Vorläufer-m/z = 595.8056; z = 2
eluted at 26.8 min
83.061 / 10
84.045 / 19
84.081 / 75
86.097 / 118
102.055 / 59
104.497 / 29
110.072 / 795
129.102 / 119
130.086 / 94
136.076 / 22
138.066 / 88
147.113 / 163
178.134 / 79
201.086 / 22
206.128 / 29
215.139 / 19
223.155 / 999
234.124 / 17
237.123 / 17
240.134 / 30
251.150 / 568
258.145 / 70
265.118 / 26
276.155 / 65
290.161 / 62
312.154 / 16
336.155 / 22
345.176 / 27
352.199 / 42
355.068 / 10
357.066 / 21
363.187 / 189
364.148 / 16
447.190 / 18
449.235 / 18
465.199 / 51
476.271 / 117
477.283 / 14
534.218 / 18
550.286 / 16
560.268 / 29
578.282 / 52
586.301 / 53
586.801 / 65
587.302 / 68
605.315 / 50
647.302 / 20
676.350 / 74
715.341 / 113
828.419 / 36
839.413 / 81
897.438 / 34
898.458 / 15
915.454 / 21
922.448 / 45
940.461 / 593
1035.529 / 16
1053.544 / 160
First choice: HITYAELSEK [very high]
Modified residues: none
Molecular formula: C53H83N13O18
Share of listed intensity explained: 90%
Backbone bonds with an ion: 9 of 9
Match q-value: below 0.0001
Protein: Acetyl-coenzyme A synthetase (acsA, A1BAR9)
Fragment annotation: 84.045 is imm E-H2O, 84.081 is imm K-NH3, 86.097 is imm L/I, 102.055 is imm E, 110.072 is imm H, 129.102 is y1-H2O, 130.086 is y1-NH3, 136.076 is imm Y, 147.113 is y1, 201.086 is internal-AE, 215.139 is internal-IT, 223.155 is a2, 237.123 is internal-TY-CO, 251.150 is b2, 258.145 is y2-H2O, 265.118 is internal-TY, 276.155 is y2, 336.155 is internal-TYA, 345.176 is y3-H2O, 352.199 is b3, 363.187 is y3, 364.148 is internal-YAE, 465.199 is internal-TYAE, 476.271 is y4, 586.301 is b5, 586.801 is p-H2O++, 587.302 is p-H2O++ isotope, 605.315 is y5, 676.350 is y6, 715.341 is b6, 828.419 is b7, 839.413 is y7, 897.438 is b8-H2O, 915.454 is b8, 922.448 is y8-H2O, 940.461 is y8, 1035.529 is y9-H2O, 1053.544 is y9

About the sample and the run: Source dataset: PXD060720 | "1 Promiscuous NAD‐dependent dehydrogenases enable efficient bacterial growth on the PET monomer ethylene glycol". The sample material stems from Paracoccus denitrificans SD1. Cell pellets lysed in detergent with heat and sonication, reduced (TCEP), alkylated (iodoacetamide), SP3 cleanup and tryptic digest, C18 desalting; nanoLC C18 reversed-phase, Orbitrap, data-independent acquisition. Proteins were subjected to digestion with trypsin. The mass spectrometer used was Orbitrap Exploris 480, with HCD as the fragmentation method.